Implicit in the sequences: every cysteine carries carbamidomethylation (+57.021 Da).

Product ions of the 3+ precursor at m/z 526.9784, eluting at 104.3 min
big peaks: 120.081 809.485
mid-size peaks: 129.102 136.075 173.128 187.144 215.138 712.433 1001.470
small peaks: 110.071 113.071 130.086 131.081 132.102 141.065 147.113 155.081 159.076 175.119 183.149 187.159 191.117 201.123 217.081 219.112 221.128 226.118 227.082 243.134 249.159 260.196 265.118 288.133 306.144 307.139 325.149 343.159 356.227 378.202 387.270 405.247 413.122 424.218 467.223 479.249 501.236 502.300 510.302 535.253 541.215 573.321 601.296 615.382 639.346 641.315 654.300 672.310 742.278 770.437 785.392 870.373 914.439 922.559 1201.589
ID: LETANKLPPIDLVR
Confidence: secure, 99%
Mods: none
Formula: C71H123N19O21
Error: -0.5 ppm
Bond coverage: 7 of 13
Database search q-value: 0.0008
Peptide ends: one end was not made by the enzyme
Stretches of unproven order: L1-E2, T3-L7, L12-V13
Fragment ions:
809.485 y7
215.138 a2
712.433 y6
243.134 b2
502.300 y4
175.119 y1
387.270 y3
770.437 b7
615.382 y5
639.346 b6-H2O
405.247 y7 2+
356.227 internal-NKL

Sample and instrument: Protease: trypsin. These spectra were measured on Q Exactive Plus.